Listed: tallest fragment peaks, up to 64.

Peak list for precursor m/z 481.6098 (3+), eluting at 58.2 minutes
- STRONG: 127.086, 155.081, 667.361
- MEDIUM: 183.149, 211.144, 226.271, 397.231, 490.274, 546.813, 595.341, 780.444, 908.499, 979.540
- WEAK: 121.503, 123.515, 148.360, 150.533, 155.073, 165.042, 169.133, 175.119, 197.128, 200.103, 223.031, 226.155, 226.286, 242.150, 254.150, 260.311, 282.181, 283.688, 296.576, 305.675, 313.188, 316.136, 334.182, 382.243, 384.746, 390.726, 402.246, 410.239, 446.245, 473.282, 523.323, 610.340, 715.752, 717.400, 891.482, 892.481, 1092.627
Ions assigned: 175.119: y1+, 402.246: y3+, 473.282: y4+, 610.340: y5+, 305.675: y5++, 667.361: y6+, 334.182: y6++, 780.444: y7+, 390.726: y7++, 908.499: y8+, 979.540: y9+, 490.274: y9++, 1092.627: y10+, 546.813: y10++, 595.341: y11++, 397.231: y11+++, 155.081: b2+, 254.150: b3+, 891.482: y8-NH3+, 446.245: y8-NH3++, 127.086: a2+, 226.155: a3+, 169.133: int(PV-CO), 183.149: int(PL-CO), 197.128: int(PV), 200.103: int(AQ), 211.144: int(PL), 242.150: int(QL), 282.181: int(PLA), 313.188: int(LAQ), 410.239: int(PLAQ), 523.323: int(PLAQL), 892.481: y8-NH3+ iso1
Peptide: GPVPLAQLGHAVQR (high, 90%)
Modifications: none | Chemical formula: C64H107N21O17 | Calculated mass: 1441.8154 Da | Precursor mass error: -5.4 ppm | Matched intensity: 86% | Backbone bonds with an ion: 11 of 13 | Source protein: Nucleoplasmin-like domain-containing protein (CHLRE_12g551050v5, A0A2K3D658) | Taxon: Chlamydomonas reinhardtii

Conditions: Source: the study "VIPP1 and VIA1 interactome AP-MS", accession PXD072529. Species in the dataset: Synechocystis sp. PCC 6803 and Chlamydomonas reinhardtii. Experimental condition: extract: co-immunoprecipitation eluate, in-gel trypsin digest. The protease here was trypsin. Peptides were fragmented with HCD.